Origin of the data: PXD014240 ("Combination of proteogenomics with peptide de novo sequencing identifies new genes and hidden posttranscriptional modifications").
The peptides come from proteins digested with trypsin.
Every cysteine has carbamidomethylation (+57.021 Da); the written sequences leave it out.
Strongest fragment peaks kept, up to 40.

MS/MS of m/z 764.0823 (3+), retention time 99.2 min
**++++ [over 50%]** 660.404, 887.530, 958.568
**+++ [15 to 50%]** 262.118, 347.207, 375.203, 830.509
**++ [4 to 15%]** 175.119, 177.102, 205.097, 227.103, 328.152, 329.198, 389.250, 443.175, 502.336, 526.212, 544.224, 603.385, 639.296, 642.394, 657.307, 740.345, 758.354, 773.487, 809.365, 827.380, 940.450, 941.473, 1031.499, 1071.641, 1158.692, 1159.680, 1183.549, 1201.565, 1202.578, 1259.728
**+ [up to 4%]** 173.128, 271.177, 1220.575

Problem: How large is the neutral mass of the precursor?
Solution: Take the m/z, subtract 1.00728, multiply what remains by 3, and you get 2289.225 Da.

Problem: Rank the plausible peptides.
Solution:
1) GFGIPETDTLTSIAGGIGTITLR (99%)

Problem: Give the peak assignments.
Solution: 887.530 y9 | 660.404 y6 | 958.568 y10 | 262.118 b3 | 347.207 a4 | 830.509 y8 | 375.203 b4 | 443.175 int PETD | 603.385 y5 | 773.487 y7 | 205.097 b2 | 1259.728 y13 | 1158.692 y12 | 657.307 int PETDTL | 175.119 y1 | 389.250 y3 | 177.102 a2 | 502.336 y4 | 227.103 int PE | 544.224 int PETDT | 1201.565 b12-H2O | 1071.641 y11 | 1031.499 b10 | 328.152 int PET | 642.394 y6-H2O | 271.177 y2-NH3

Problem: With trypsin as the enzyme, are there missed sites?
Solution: Zero.